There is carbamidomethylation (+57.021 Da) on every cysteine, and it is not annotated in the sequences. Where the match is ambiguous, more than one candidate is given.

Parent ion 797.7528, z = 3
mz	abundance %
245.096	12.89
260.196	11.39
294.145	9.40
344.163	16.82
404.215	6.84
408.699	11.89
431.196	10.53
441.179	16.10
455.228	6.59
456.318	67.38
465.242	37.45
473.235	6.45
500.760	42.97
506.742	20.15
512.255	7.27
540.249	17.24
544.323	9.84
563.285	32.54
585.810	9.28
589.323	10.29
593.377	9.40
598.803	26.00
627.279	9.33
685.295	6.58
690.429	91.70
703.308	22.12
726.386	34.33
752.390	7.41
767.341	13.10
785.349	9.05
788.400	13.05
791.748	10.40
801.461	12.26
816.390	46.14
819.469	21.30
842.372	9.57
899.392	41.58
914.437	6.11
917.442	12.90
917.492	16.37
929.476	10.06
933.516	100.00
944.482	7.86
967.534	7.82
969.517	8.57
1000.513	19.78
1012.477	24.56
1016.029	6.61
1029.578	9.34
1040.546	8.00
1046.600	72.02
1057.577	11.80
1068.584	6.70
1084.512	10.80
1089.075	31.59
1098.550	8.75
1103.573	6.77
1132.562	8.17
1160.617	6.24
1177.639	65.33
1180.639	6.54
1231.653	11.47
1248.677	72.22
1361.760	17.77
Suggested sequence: (+42.01)-ATPM(+15.99)VSSAGGLLAMLNEPHPVLK (prob. 99%)
Modified residues: acetylation on the N-terminus and oxidation on M4 | Calculated monoisotopic mass: 2390.2338 Da | Matched intensity: 66% | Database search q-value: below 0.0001 | Measured neutral mass: 2390.237 Da | Residues the ladder does not order: A1-T2, M4-V5, S6-L11, P20-V21, L22-K23
Annotation: 245.10: internal PM(+15.99), 260.20: y2, 294.15: b3-H2O, 344.16: internal PM(+15.99)V, 431.20: internal PM(+15.99)VS, 441.18: b4-H2O, 456.32: y4, 540.25: b5-H2O, 544.32: internal PHPVL, 589.32: y10++, 593.38: y5, 627.28: b6-H2O, 690.43: y6, 726.39: y21+++, 785.35: b8-H2O, 791.75: precursor-H2O+++, 801.46: y7-H2O, 819.47: y7, 842.37: b9-H2O, 899.39: b10-H2O, 917.49: y18++, 933.52: y8, 1012.48: b11-H2O, 1029.58: y9-NH3, 1040.55: y20++, 1046.60: y9, 1089.08: y21++, 1160.62: y10-NH3, 1177.64: y10, 1231.65: y11-NH3, 1248.68: y11, 1361.76: y12

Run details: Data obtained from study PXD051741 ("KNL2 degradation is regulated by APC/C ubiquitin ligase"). Sample organism: Arabidopsis thaliana. Peptides were produced with trypsin as the protease. These spectra were measured on maXis.